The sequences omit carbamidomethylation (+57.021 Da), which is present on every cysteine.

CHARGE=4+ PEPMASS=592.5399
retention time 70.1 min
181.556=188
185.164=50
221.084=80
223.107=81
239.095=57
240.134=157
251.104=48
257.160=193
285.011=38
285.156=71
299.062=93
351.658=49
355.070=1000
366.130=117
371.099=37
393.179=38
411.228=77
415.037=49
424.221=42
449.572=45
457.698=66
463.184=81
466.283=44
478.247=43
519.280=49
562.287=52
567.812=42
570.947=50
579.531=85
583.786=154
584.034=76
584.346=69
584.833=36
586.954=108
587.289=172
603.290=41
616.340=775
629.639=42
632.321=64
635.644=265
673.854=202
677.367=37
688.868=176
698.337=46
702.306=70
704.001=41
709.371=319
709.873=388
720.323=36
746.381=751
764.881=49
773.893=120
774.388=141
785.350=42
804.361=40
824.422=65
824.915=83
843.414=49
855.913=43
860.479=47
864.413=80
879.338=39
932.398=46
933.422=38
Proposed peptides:
* EKPSYDTEADPSEGLM[Oxidation]NVLKK - 90%
Mods: oxidation on M16; Molecular formula: C101H163N25O38S; Bonds covered: 7 of 20; Protein match: Calcyclin-binding protein (Cacybp, Q9CXW3); Protein positions: 178-198; Precursor neutral mass: 2366.130 Da; Residues whose order the peaks leave open: E1-K2, P3-D6, S12-K21
Identified fragments:
181.556=188 = ?
185.164=50 = ?
221.084=80 = ?
223.107=81 = ?
239.095=57 = ?
240.134=157 = b(2)-H2O
251.104=48 = ?
257.160=193 = ?
285.011=38 = ?
285.156=71 = ?
299.062=93 = ?
351.658=49 = b(6)-H2O++
355.070=1000 = ?
366.130=117 = int. SYD
371.099=37 = ?
393.179=38 = ?
411.228=77 = y(11)+++
415.037=49 = ?
424.221=42 = b(4)-H2O
449.572=45 = y(12)+++
457.698=66 = ?
463.184=81 = int. PSYD
466.283=44 = ?
478.247=43 = ?
519.280=49 = ?
562.287=52 = ?
567.812=42 = y(10)++
570.947=50 = ?
579.531=85 = ?
583.786=154 = ?
584.034=76 = ?
584.346=69 = ?
584.833=36 = ?
586.954=108 = ?
587.289=172 = b(5)-H2O
603.290=41 = ?
616.340=775 = y(11)++
629.639=42 = ?
632.321=64 = ?
635.644=265 = ?
673.854=202 = y(12)++
677.367=37 = ?
688.868=176 = ?
698.337=46 = ?
702.306=70 = b(6)-H2O
704.001=41 = y(19)+++
709.371=319 = y(13)++
709.873=388 = y(13)++ iso1
720.323=36 = b(6)
746.381=751 = ?
764.881=49 = y(14)-H2O++
773.893=120 = y(14)++
774.388=141 = y(14)++ iso1
785.350=42 = ?
804.361=40 = ?
824.422=65 = y(15)++
824.915=83 = ?
843.414=49 = ?
855.913=43 = ?
860.479=47 = ?
864.413=80 = ?
879.338=39 = ?
932.398=46 = b(8)-H2O
933.422=38 = ?

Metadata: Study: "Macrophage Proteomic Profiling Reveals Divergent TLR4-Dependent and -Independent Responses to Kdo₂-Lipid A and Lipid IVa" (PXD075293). The sample was taken from Mus musculus. Conditions of this sample: strain: immortalized bone-marrow-derived macrophages (iBMDM); material: cells; genotype: AOAH knockout; treatment: Pam3CSK4 priming then transfected Kdo2-lipid A (double stimulation); time: 6 h priming then 24 h transfection. The sample was digested using trypsin. MS instrument: LTQ Orbitrap Elite | fragmentation: HCD.